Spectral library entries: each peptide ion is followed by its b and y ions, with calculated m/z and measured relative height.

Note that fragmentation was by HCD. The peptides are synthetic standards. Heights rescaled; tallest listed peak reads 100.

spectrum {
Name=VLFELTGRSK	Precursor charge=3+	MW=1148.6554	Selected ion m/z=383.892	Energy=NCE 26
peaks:
147.113|2 y1; 213.160|21 b2; 234.145|1 y2; 274.661|3 y5²⁺; 331.203|16 y6²⁺; 395.725|16 y7²⁺
447.267|25 y4; 469.259|100 y8²⁺; 525.801|39 y9²⁺; 548.315|64 y5; 661.399|93 y6; 790.442|40 y7
937.510|5 y8
}

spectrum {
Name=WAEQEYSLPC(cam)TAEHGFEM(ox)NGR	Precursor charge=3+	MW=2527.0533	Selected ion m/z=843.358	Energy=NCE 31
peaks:
175.119|2 y1; 258.124|15 b2; 346.183|6 y3; 387.166|12 b3; 482.209|3 y8²⁺; 493.219|2 y4
515.225|5 b4; 622.261|2 y5; 644.267|2 b5; 712.788|7 y12²⁺; 761.314|100 y13²⁺; 769.330|3 y6
817.856|14 y14²⁺; 826.351|18 y7; 861.372|19 y15²⁺; 942.904|24 y16²⁺; 963.410|13 y8; 1007.447|10 b8
1071.454|3 y18²⁺; 1092.453|6 y9; 1135.976|7 y19²⁺; 1163.490|6 y10; 1171.494|6 y20²⁺; 1264.537|6 y11
1521.621|24 y13
}

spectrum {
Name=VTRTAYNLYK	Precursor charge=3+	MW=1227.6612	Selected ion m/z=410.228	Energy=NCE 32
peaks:
147.113|56 y1; 201.123|4 b2; 229.640|2 b4²⁺; 265.158|4 b5²⁺; 310.176|77 y2; 357.224|8 b3
386.205|2 y6²⁺; 423.260|18 y3; 458.272|12 b4; 514.780|10 y8²⁺; 529.309|51 b5; 537.303|25 y4
565.304|100 y9²⁺; 692.373|19 b6; 700.366|10 y5; 771.404|2 y6; 806.416|18 b7; 872.451|3 y7
}

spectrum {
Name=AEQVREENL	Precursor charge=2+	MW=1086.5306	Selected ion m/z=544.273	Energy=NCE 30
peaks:
132.102|22 y1; 201.087|78 b2; 246.145|24 y2; 329.146|40 b3; 357.182|4 b6²⁺; 421.704|8 b7²⁺
428.214|6 b4; 444.233|6 y7²⁺; 478.725|7 b8²⁺; 584.315|12 b5; 660.331|41 y5; 713.358|10 b6
759.400|58 y6; 842.400|52 b7; 887.458|100 y7; 956.443|46 b8; 1016.501|3 y8
}

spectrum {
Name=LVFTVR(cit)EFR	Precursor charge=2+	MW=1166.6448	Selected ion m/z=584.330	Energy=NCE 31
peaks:
175.119|9 y1; 213.160|79 b2; 322.187|16 y2; 354.195|7 y5²⁺; 360.228|7 b3; 404.719|4 y6²⁺
451.230|25 y3; 461.276|5 b4; 478.253|6 y7²⁺; 497.274|3 b8²⁺; 608.315|28 y4; 707.383|29 y5
808.431|46 y6; 955.500|100 y7; 1054.568|6 y8
}

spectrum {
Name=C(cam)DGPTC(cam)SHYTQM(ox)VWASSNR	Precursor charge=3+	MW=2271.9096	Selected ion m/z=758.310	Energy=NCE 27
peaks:
175.119|8 y1; 276.065|37 b2; 333.086|22 b3; 376.194|8 y3; 458.158|3 b8²⁺; 463.226|36 y4
483.727|2 y8²⁺; 534.263|65 y5; 539.690|3 b9²⁺; 654.243|11 b11²⁺; 720.342|100 y6; 727.760|36 b12²⁺
777.294|12 b13²⁺; 791.857|11 y13²⁺; 819.411|34 y7; 870.334|5 b14²⁺; 871.872|10 y14²⁺; 922.396|4 y15²⁺
966.446|13 y8; 970.923|34 y16²⁺; 999.433|82 y17²⁺; 1056.947|16 y18²⁺; 1078.372|4 b9; 1094.505|3 y9
1179.419|9 b10; 1195.552|3 y10; 1307.478|3 b11; 1358.616|3 y11
}